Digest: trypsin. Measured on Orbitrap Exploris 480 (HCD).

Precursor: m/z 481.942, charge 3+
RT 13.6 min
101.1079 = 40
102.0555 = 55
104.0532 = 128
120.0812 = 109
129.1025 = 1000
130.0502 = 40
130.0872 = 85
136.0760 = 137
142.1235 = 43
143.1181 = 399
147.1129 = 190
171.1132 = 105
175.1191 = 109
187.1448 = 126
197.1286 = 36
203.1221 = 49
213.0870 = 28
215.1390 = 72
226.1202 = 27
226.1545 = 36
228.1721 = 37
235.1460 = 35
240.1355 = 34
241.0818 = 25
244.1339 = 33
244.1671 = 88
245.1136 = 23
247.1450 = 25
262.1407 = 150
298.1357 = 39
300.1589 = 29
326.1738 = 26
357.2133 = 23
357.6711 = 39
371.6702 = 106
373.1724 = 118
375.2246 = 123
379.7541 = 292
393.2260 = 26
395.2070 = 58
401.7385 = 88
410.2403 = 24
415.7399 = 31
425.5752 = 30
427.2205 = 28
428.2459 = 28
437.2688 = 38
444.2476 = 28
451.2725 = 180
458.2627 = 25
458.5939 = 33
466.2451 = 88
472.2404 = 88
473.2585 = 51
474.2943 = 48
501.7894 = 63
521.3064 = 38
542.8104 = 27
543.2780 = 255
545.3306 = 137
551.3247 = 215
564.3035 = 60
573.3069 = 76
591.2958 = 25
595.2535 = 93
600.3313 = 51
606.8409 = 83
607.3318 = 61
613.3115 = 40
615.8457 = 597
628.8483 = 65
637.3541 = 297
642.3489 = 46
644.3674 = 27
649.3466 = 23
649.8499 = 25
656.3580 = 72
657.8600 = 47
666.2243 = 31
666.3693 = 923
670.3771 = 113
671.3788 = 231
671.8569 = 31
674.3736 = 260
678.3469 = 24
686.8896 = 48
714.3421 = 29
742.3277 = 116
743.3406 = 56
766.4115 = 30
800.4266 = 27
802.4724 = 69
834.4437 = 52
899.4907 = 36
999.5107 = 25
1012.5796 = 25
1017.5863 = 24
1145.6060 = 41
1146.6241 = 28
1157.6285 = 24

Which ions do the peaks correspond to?
147.1129 y1 | 262.1407 y2 | 375.2246 y3 | 474.2943 y4 | 545.3306 y5 | 674.3736 y6 | 802.4724 y7 | 401.7385 y7^2 | 451.2725 y8^2 | 1145.6060 y10 | 573.3069 y10^2 | 637.3541 y11^2 | 686.8896 y12^2 | 458.2627 y12^3 | 171.1132 b2 | 543.2780 b5 | 642.3489 b6 | 899.4907 b8 | 129.1025 y1-18 | 130.0872 y1-17 | 245.1136 y2-17 | 357.2133 y3-18 | 656.3580 y6-18 | 393.2260 y7-17^2 | 564.3035 y10-18^2 | 628.8483 y11-17^2 | 410.2403 b4-18 | 143.1181 a2 | 300.1589 int(EAV) | 373.1724 int(KED) | 472.2404 int(VKED) | 101.1079 immonium K | 102.0555 immonium E | 458.5939 y12^3 M+1

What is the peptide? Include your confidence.
AVKEDVKEAVLDK - 0.99